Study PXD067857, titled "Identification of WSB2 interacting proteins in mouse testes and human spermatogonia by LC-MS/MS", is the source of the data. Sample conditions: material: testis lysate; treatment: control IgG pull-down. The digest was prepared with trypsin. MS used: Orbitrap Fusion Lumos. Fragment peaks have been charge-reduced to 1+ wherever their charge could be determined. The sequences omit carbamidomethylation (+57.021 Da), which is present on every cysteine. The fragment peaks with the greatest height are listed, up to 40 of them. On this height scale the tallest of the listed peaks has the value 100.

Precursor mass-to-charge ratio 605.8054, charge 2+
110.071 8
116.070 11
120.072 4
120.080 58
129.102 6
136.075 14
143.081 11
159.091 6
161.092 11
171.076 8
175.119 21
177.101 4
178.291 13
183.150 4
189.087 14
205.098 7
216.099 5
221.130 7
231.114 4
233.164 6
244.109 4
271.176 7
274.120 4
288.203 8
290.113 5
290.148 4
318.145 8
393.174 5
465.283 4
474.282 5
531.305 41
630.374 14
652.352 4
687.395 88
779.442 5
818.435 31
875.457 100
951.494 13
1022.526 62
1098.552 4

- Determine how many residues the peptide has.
  Residues: 11.

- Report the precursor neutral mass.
  1209.596 Da [(m/z − 1.00728) × 2].

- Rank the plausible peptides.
    STFGMGVGWIR, near certain, 99%

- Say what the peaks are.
  imm. F 120.080
imm. W 159.091
a2 161.092
b2-18 171.076
y1 175.119
internal FG-28 177.101
b2 189.087
internal FG 205.098
internal GW 244.109
y2-17 271.176
y2 288.203
b3-18 318.145
b4 393.174
y3 474.282
y4 531.305
y5 630.374
y6 687.395
y7 818.435
y8 875.457
y9 1022.526